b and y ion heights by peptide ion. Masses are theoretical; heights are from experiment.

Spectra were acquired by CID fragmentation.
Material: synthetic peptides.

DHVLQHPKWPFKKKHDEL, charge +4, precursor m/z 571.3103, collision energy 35
214.447 1 y5 3+
233.126 1 b4 2+
244.126 26 b6 3+
253.093 49 b2
257.119 4 y4 2+
257.145 4 y6 3+
261.145 3 y2
276.477 2 b7 3+
297.156 3 b5 2+
319.175 2 b8 3+
321.166 1 y5 2+
352.162 24 b3
365.685 8 b6 2+
376.171 5 y3
381.202 2 b9 3+
381.217 2 y9 3+
385.214 13 y6 2+
413.552 7 b10 3+
414.212 4 b7 2+
443.243 3 y10 3+
449.261 6 y7 2+
462.575 8 b11 3+
465.246 9 b4
478.259 100 b8 2+
505.274 25 b12 3+
513.230 43 y4
518.293 83 y12 3+
547.972 27 b13 3+
571.299 1 b9 2+
571.322 1 y9 2+
590.670 26 b14 3+
593.304 12 b5
606.665 8 y14 3+
619.825 77 b10 2+
636.357 20 b15 3+
641.325 33 y5
644.360 76 y15 3+
664.362 29 y10 2+
674.699 26 b16 3+
677.383 98 y16 3+
693.359 15 b11 2+
717.713 48 b17 3+
723.069 7 y17 3+
728.409 10 y11 2+
730.363 27 b6
757.407 14 b12 2+
769.420 20 y6
776.935 74 y12 2+
821.454 2 b13 2+
827.416 3 b7
845.465 15 y13 2+
885.502 11 b14 2+
897.515 7 y7
909.494 5 y14 2+
955.511 2 b8
966.036 1 y15 2+
1011.545 4 b16 2+
1015.570 1 y16 2+
1044.584 1 y8
1076.066 1 b17 2+
1084.100 1 y17 2+
1141.590 3 b9
1141.636 3 y9
1238.643 1 b10

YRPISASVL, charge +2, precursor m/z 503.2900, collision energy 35
231.170 4 y2
309.174 1 b5 2+
318.202 2 y3
320.172 5 b2
388.208 6 b7 2+
389.239 4 y4
417.224 3 b3
421.758 2 y8 2+
437.743 100 b8 2+
476.271 4 y5
530.309 6 b4
589.356 1 y6
617.341 3 b5
686.408 5 y7
688.378 4 b6
775.410 11 b7
842.509 1 y8
874.478 18 b8

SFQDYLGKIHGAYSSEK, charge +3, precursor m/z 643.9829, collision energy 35
182.097 1 y3 2+
235.108 10 b2
276.155 2 y2
307.145 1 y5 2+
342.664 1 y6 2+
363.166 4 b3
363.187 4 y3
371.174 1 y7 2+
439.704 14 y8 2+
450.219 2 y4
470.232 2 b8 2+
478.193 9 b4
496.246 5 y9 2+
560.293 86 y10 2+
588.804 36 y11 2+
595.304 20 b10 2+
613.283 9 y5
659.333 2 b12 2+
684.320 5 y6
726.878 57 y13 2+
740.865 2 b13 2+
741.341 39 y7
754.341 5 b6
784.381 100 b14 2+
784.391 100 y14 2+
811.362 2 b7
848.420 87 y15 2+
878.400 17 y8
892.418 9 b16 2+
921.955 2 y16 2+
939.457 3 b8
991.484 5 y9
1052.541 9 b9
1119.579 1 y10
1176.601 2 y11
1189.600 1 b10
1246.621 1 b11
1289.685 1 y12
1317.659 1 b12
1567.754 1 b14
1567.775 1 y14

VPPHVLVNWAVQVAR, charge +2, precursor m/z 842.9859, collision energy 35
246.156 1 y2
294.181 1 b3
345.224 2 y3
415.238 1 y7 2+
431.240 6 b4
472.259 1 y8 2+
473.283 5 y4
530.309 13 b5
557.314 1 b10 2+
572.352 4 y5
578.335 1 y10 2+
606.848 1 b11 2+
627.870 1 y11 2+
643.389 16 y6
643.393 16 b6
696.399 9 y12 2+
720.411 3 b13 2+
742.461 11 b7
744.925 39 y13 2+
755.930 2 b14 2+
793.452 100 y14 2+
829.468 7 y7
856.504 3 b8
943.511 20 y8
1042.579 21 y9
1042.583 21 b9
1113.620 5 b10
1155.663 44 y10
1212.689 6 b11
1254.732 13 y11
1340.747 2 b12
1391.791 9 y12
1439.816 2 b13
1488.843 32 y13
1510.853 3 b14
1585.896 1 y14

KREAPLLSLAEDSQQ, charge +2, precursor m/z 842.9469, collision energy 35
275.135 4 y2
285.203 4 b2
362.167 11 y3
404.756 1 b7 2+
414.246 7 b3
448.272 1 b8 2+
477.194 7 y4
485.283 27 b4
504.814 3 b9 2+
540.332 4 b10 2+
582.336 3 b5
604.854 13 b11 2+
606.237 11 y5
662.367 41 b12 2+
677.274 25 y6
695.420 38 b6
705.883 17 b13 2+
769.912 95 b14 2+
778.899 24 y14 2+
790.358 17 y7
808.504 100 b7
877.390 38 y8
895.536 24 b8
990.474 17 y9
1008.620 63 b9
1079.657 61 b10
1103.558 1 y10
1200.611 27 y11
1208.700 48 b11
1271.648 8 y12
1323.727 79 b12
1400.690 2 y13
1410.759 12 b13
1538.817 10 b14
1556.792 7 y14

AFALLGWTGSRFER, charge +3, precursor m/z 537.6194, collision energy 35
175.119 1 y1
219.113 11 b2
226.119 1 y3 2+
290.150 10 b3
304.162 1 y2
304.169 1 y4 2+
347.685 2 y5 2+
376.196 8 y6 2+
403.234 10 b4
426.720 3 y7 2+
451.230 2 y3
516.318 24 b5
519.759 12 y8 2+
548.270 65 y9 2+
573.340 3 b6
580.814 1 b11 2+
604.812 50 y10 2+
607.331 1 y4
654.348 1 b12 2+
661.354 30 y11 2+
694.363 1 y5
696.873 100 y12 2+
718.870 1 b13 2+
751.385 1 y6
759.419 1 b7
770.407 2 y13 2+
860.466 1 b8
917.488 1 b9
1004.520 1 b10

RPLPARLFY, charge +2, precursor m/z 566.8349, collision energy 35
182.081 15 y1
254.161 7 b2
268.171 1 b5 2+
329.150 19 y2
346.222 37 b6 2+
367.245 15 b3
383.716 7 y6 2+
402.764 11 b7 2+
440.258 5 y7 2+
442.234 2 y3
464.298 3 b4
476.298 75 b8 2+
488.784 8 y8 2+
535.335 17 b5
598.335 2 y4
669.372 2 y5
691.436 1 b6
766.425 37 y6
804.520 3 b7
879.509 12 y7
951.589 13 b8
976.561 100 y8

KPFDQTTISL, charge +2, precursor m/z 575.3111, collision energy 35
219.134 42 y2
226.155 2 b2
332.218 5 y3
359.182 1 b6 2+
373.223 2 b3
409.706 1 b7 2+
433.266 2 y4
466.248 5 b8 2+
488.250 7 b4
509.764 31 b9 2+
534.313 3 y5
616.309 4 b5
662.372 3 y6
717.357 6 b6
777.399 1 y7
818.404 18 b7
924.467 2 y8
931.488 100 b8
1018.520 12 b9
1021.520 1 y9

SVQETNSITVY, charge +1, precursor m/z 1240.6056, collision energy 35
382.197 1 y3
444.209 2 b4
495.281 1 y4
545.257 3 b5
582.313 1 y5
659.299 5 b6
696.356 2 y6
746.332 6 b7
797.404 3 y7
859.416 35 b8
926.447 1 y8
960.463 16 b9
1054.505 3 y9
1059.532 100 b10

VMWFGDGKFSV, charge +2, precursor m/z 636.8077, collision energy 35
205.118 10 y2
231.116 16 b2
326.669 1 y6 2+
352.187 11 y3
355.179 1 y7 2+
417.195 41 b3
461.218 1 b8 2+
480.282 6 y4
521.753 95 y9 2+
534.752 8 b9 2+
537.303 24 y5
564.264 57 b4
578.268 61 b10 2+
587.273 20 y10 2+
621.285 18 b5
652.330 16 y6
709.352 100 y7
736.312 14 b6
793.334 4 b7
856.420 70 y8
921.429 23 b8
1042.499 90 y9
1068.497 29 b9
1155.529 16 b10
1173.540 3 y10

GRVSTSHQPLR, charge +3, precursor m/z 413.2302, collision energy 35
157.103 1 b3 2+
175.119 15 y1
193.132 1 y3 2+
214.130 2 b2
251.143 1 b5 2+
257.161 1 y4 2+
288.203 2 y2
313.198 2 b3
325.690 24 y5 2+
363.188 40 b7 2+
369.206 7 y6 2+
385.256 100 y3
400.230 12 b4
419.730 2 y7 2+
427.217 69 b8 2+
463.246 2 y8 2+
475.744 2 b9 2+
501.278 5 b5
513.314 49 y4
532.286 7 b10 2+
588.310 23 b6
650.373 2 y5
725.369 19 b7
737.405 1 y6
838.453 1 y7
853.427 1 b8
925.485 1 y8

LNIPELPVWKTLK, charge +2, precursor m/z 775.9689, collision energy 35
228.134 13 b2
260.197 1 y2
341.218 10 b3
361.245 2 y3
438.271 1 b4
489.340 3 y4
492.816 3 y8 2+
557.337 2 y9 2+
567.314 3 b5
595.850 1 b10 2+
605.863 98 y10 2+
646.374 2 b11 2+
662.405 34 y11 2+
675.419 4 y5
680.398 11 b6
719.427 7 y12 2+
871.540 38 y7
876.519 2 b8
984.624 11 y8
1062.598 2 b9
1113.667 5 y9
1190.693 1 b10
1210.719 100 y10
1291.741 1 b11
1323.803 3 y11
1404.825 3 b12